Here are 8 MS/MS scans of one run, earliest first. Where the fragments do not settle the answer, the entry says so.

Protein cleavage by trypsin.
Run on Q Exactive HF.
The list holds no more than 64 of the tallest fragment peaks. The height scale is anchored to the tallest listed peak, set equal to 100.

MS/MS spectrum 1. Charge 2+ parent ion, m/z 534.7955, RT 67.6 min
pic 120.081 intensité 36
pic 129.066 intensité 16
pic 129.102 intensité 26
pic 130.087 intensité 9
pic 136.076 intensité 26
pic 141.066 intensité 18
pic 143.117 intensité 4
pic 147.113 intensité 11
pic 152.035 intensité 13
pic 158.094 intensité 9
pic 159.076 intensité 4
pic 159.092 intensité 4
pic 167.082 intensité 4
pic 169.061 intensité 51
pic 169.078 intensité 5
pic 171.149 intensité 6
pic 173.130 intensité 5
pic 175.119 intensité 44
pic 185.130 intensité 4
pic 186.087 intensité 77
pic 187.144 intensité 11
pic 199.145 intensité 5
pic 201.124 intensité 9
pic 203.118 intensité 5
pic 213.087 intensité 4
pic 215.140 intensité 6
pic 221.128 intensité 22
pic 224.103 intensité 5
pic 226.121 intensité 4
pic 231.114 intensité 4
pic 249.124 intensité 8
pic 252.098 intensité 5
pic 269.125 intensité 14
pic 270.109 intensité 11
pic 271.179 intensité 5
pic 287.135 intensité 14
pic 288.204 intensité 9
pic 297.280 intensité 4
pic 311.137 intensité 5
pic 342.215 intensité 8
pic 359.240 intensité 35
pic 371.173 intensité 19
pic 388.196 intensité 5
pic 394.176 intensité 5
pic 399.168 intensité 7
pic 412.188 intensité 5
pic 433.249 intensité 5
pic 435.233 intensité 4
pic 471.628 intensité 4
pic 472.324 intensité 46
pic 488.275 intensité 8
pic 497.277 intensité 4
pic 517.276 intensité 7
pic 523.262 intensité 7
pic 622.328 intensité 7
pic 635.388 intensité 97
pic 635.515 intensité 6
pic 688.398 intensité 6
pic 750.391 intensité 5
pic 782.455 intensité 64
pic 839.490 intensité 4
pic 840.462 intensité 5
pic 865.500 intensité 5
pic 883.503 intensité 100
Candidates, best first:
- GQTFYLAIR (99%)
Error: +0.1 ppm | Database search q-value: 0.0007 | Order not shown by the fragments: G1-Q2
Assigned peaks:
883.503: y7
635.388: y5
186.087: b2
782.455: y6
169.061: b2-NH3
472.324: y4
175.119: y1
120.081: imm. F
359.240: y3
136.076: imm. Y
221.128: internal TF-CO
287.135: b3
269.125: b3-H2O
270.109: b3-NH3
158.094: a2
288.204: y2
249.124: internal TF
342.215: y3-NH3
412.188: internal TFY
865.500: y7-H2O
271.179: y2-NH3
311.137: internal FY
394.176: internal TFY-H2O
433.249: y7-H2O 2+
231.114: internal TF-H2O
185.130: internal LA
497.277: y8-H2O 2+

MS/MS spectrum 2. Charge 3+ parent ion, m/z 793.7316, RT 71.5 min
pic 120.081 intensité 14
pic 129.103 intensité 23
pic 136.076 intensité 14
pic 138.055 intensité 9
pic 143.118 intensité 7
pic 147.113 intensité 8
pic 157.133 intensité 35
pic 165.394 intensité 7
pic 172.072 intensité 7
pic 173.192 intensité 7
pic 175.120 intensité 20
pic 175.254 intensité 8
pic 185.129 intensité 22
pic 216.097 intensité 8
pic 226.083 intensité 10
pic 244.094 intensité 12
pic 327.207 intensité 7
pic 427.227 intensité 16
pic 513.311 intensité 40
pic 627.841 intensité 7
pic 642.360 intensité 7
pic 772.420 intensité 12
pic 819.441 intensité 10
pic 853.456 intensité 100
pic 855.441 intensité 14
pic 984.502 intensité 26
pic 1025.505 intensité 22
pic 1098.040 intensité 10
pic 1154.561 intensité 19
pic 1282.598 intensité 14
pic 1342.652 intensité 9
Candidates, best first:
- ALNEDAEKLIQEGDPNEPQLR (90%)
Error: +0.7 ppm | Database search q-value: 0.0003 | Order not shown by the fragments: A1-L2, N3-L9, G13-D14, P15-N16, P18-L20
Assigned peaks:
853.456: y7
513.311: y4
157.133: a2
984.502: b9
1025.505: y9
185.129: b2
175.120: y1
1154.561: y10
427.227: y7 2+
1282.598: y11
244.094: internal NE
226.083: internal NE-H2O
1098.040: y19 2+
216.097: internal NE-CO
642.360: y5

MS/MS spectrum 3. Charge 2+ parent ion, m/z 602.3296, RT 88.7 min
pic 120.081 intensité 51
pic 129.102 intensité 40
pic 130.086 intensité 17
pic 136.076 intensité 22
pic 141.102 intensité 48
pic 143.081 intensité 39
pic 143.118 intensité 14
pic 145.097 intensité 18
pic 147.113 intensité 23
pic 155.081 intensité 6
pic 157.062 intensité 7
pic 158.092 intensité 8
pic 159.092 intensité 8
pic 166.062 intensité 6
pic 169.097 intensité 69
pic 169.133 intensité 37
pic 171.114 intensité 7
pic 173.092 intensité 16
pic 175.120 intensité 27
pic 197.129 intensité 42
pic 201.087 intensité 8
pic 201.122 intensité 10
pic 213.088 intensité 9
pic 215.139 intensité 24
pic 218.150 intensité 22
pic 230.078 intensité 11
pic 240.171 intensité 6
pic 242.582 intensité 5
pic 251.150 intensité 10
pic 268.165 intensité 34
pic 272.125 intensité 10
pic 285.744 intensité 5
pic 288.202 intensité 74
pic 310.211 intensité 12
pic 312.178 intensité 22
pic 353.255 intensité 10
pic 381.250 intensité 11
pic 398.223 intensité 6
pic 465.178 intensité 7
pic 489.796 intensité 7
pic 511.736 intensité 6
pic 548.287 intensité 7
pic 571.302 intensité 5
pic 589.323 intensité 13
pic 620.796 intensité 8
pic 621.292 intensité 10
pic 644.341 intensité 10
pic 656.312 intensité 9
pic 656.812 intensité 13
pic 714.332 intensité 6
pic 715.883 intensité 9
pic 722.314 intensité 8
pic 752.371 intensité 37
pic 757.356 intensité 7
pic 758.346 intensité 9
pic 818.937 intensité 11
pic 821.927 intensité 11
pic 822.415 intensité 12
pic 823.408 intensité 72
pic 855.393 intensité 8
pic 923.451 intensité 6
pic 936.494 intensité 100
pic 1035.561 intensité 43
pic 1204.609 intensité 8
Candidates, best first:
- APVLAYWDIR (99%)
Error: -0.1 ppm | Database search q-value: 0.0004 | Order not shown by the fragments: A1-P2, Y6-D8
Assigned peaks:
936.494: y7
288.202: y2
823.408: y6
169.097: b2
141.102: a2
1035.561: y8
197.129: internal PV
752.371: y5
169.133: internal PV-CO
268.165: b3
175.120: y1
136.076: imm. Y
310.211: internal PVL
381.250: b4
353.255: a4
158.092: y1-NH3
159.092: imm. W
465.178: internal YWD
240.171: a3
571.302: y4-H2O

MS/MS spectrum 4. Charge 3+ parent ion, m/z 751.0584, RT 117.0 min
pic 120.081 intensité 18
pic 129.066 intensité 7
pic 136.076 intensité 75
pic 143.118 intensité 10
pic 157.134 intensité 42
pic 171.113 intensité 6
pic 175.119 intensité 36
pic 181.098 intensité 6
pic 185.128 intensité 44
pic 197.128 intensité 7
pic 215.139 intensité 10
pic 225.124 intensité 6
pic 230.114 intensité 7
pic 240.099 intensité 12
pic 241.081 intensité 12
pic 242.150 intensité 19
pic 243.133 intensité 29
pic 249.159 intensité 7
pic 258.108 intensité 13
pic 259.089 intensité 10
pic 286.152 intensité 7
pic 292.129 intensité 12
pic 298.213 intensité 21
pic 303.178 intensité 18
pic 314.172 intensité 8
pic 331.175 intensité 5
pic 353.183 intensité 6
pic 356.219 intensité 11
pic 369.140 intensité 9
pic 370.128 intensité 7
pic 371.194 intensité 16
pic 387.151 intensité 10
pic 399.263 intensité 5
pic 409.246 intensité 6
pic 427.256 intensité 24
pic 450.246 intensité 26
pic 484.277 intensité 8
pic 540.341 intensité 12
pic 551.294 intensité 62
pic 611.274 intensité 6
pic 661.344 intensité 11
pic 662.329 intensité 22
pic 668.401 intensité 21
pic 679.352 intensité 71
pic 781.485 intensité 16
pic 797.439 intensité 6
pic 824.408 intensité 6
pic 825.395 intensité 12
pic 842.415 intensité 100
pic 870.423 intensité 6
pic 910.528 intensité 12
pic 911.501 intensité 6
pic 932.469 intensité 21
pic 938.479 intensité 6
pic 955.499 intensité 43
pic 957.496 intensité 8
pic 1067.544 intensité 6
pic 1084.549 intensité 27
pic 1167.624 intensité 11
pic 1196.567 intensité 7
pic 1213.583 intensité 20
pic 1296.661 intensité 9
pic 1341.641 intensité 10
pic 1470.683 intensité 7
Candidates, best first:
- ALLELQLEQEELYQTFQR (99%)
Error: +0.1 ppm | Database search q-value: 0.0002 | Order not shown by the fragments: A1-L2
Assigned peaks:
842.415: y6
136.076: imm. Y
679.352: y5
551.294: y4
185.128: b2
955.499: y7
157.134: a2
175.119: y1
243.133: internal LE
1084.549: y8
450.246: y3
427.256: b4
662.329: y5-NH3
298.213: b3
668.401: b6
1213.583: y9
242.150: internal LQ
303.178: y2
120.081: imm. F
781.485: b7
371.194: internal ELQ
258.108: internal EQ
540.341: b5
292.129: internal YQ
910.528: b8
825.395: y6-NH3
240.099: internal EQ-H2O
356.219: internal LLE
1167.624: b10
661.344: y5-H2O
387.151: internal EQE
1341.641: y10
215.139: internal LE-CO
1296.661: b11
369.140: internal EQE-H2O
484.277: internal LELQ
1470.683: y11
1196.567: y9-NH3
286.152: y2-NH3
230.114: internal QT
353.183: internal ELQ-H2O
938.479: y7-NH3
225.124: internal LE-H2O
824.408: y6-H2O
409.246: b4-H2O
399.263: a4
331.175: y5-H2O 2+

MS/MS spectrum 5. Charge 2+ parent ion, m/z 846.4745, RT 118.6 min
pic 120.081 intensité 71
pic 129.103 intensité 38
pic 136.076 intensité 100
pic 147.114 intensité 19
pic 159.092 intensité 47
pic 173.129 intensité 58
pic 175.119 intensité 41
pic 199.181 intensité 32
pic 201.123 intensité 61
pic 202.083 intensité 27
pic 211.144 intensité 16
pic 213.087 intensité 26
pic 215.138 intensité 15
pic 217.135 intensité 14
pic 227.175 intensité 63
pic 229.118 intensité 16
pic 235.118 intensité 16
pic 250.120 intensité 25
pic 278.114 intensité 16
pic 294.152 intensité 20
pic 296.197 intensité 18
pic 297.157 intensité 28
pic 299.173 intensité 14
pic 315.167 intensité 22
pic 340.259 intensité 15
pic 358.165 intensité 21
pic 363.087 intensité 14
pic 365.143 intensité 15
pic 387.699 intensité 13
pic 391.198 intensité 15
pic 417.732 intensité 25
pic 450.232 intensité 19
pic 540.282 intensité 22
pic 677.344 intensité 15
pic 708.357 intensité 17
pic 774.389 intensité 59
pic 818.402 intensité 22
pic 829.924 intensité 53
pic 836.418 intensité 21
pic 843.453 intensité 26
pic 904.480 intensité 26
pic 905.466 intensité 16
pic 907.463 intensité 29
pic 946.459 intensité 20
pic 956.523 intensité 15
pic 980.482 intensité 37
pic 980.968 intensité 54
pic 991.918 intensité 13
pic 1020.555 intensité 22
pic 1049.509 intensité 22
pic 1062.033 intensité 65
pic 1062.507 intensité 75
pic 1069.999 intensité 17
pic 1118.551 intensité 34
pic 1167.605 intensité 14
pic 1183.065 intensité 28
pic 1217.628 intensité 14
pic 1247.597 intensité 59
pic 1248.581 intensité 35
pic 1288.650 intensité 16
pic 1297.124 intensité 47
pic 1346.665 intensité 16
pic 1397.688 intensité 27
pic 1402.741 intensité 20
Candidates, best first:
- LLLANFLAQTEALM[Oxidation]K (99%)
Error: +1.0 ppm | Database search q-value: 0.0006 | Order not shown by the fragments: A4-N5, T10-L13
Assigned peaks:
120.081: imm. F
227.175: b2
129.103: y1-H2O
199.181: a2
907.463: y8
843.453: y8-CH4SO
1020.555: y9
818.402: y7-H2O
836.418: y7
294.152: y2
147.114: y1
708.357: y6
340.259: b3
1167.605: y10

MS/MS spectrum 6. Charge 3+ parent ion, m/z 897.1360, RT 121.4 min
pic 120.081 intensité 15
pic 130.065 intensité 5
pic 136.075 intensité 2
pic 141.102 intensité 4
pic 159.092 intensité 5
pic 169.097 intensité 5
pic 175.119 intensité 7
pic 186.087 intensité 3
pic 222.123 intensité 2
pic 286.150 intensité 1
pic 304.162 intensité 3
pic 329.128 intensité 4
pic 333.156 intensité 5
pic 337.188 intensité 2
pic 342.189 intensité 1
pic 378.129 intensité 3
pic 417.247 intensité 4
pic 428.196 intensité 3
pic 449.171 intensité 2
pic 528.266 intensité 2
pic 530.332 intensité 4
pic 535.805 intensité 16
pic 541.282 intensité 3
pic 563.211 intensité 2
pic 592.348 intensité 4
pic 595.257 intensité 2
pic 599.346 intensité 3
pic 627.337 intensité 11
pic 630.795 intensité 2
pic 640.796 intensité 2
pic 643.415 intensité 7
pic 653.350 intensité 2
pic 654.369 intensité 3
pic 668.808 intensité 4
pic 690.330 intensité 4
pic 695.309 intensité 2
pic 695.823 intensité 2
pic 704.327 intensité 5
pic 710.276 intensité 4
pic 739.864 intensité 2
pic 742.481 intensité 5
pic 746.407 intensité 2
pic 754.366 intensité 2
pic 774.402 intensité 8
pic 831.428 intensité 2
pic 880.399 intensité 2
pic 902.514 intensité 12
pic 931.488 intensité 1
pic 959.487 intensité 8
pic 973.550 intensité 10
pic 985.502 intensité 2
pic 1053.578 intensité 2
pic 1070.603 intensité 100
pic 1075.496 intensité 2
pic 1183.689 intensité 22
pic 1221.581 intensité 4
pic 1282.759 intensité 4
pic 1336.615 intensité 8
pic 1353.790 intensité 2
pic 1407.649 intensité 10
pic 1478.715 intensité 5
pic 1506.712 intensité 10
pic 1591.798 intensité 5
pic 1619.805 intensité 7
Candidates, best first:
- GRQWVFGQFDDAVLPAC[Carbamidomethyl]VLLLER (99%)
Error: +0.6 ppm | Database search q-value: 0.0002 | Order not shown by the fragments: G1-Q3, F9-D10
Assigned peaks:
1070.603: y9
1183.689: y10
535.805: y9 2+
120.081: imm. F
902.514: y7
627.337: b5
1407.649: b12
1506.712: b13
973.550: y8
959.487: b8
1336.615: b11
774.402: b6
643.415: y5
175.119: y1
1619.805: b14
1478.715: a13
169.097: internal PA
742.481: y6
159.092: imm. W
333.156: internal FGQ
1591.798: a14
704.327: b12 2+
592.348: y10 2+
1282.759: y11
329.128: internal PAC[Carbamidomethyl]
668.808: b11 2+
1221.581: b10
141.102: internal PA-CO
530.332: y4
417.247: y3
541.282: internal PAC[Carbamidomethyl]VL
378.129: internal FDD
654.369: internal PAC[Carbamidomethyl]VLL
186.087: internal GQ
428.196: internal PAC[Carbamidomethyl]V
304.162: y2
599.346: a5
528.266: b4
831.428: b7
746.407: a6
1353.790: y12
1053.578: y9-NH3
342.189: b3
286.150: y2-H2O
931.488: a8

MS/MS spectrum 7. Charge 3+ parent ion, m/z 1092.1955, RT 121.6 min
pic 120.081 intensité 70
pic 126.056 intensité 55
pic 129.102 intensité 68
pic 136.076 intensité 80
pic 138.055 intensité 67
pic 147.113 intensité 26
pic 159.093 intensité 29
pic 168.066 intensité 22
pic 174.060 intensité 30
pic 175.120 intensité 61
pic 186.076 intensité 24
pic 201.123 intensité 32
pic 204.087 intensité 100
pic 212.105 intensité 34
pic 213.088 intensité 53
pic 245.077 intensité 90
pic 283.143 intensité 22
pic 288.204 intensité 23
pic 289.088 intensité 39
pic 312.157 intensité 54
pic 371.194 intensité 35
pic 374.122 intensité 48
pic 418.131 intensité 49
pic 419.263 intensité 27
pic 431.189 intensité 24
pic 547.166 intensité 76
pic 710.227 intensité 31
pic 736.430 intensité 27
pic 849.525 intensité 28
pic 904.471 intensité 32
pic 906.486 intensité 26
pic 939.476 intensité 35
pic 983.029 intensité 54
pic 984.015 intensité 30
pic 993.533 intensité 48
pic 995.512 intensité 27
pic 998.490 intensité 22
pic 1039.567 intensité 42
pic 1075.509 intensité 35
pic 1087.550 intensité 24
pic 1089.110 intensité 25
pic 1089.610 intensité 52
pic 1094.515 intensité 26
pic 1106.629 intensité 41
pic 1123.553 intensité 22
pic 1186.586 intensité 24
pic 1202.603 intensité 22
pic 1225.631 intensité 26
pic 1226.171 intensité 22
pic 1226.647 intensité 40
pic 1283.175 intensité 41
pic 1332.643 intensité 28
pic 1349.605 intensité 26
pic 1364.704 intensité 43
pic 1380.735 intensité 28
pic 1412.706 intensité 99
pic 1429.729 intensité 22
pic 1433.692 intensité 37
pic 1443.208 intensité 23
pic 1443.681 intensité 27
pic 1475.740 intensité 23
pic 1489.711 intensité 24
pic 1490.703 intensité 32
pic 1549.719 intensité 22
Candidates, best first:
- [Acetyl]-MDEEYDC[Carbamidomethyl]IVLGTGLKEC[Carbamidomethyl]IISGMLSVSGKK (90%)
Error: +0.2 ppm | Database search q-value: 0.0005 | Order not shown by the fragments: D6-I8, G11-I18, S20-V25, S26-K28
Assigned peaks:
136.076: imm. Y
547.166: b4
129.102: y1-H2O
983.029: y19 2+
1089.610: y11-NH3
418.131: b3
374.122: internal DEE
993.533: y10
1364.704: y25 2+
1039.567: y20 2+
1283.175: y24 2+
1106.629: y11
289.088: b2
710.227: b5
174.060: b1
419.263: y4
147.113: y1
1089.110: y21 2+

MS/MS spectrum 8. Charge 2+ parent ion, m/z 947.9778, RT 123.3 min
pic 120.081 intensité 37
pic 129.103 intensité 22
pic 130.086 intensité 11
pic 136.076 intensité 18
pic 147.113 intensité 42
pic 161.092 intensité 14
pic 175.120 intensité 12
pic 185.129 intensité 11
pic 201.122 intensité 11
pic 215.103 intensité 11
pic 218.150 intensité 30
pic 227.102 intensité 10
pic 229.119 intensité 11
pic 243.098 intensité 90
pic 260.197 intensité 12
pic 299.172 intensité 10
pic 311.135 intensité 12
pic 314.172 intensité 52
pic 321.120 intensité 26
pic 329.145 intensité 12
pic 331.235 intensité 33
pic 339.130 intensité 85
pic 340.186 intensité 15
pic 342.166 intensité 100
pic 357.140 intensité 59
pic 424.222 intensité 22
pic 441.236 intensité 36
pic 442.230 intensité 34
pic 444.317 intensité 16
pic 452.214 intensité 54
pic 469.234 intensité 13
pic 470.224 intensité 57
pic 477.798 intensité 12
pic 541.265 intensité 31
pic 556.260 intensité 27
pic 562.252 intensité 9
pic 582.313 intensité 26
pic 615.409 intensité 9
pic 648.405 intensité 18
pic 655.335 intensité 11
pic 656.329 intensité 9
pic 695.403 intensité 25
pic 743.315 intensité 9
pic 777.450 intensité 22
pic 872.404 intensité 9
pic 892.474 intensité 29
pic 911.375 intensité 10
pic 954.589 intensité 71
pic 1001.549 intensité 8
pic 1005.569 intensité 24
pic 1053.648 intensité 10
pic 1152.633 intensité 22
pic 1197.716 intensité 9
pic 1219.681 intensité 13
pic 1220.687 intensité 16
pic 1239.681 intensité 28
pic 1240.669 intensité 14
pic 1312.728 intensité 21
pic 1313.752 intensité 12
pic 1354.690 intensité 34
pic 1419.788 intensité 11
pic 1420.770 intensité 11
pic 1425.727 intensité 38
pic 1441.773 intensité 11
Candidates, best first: unknown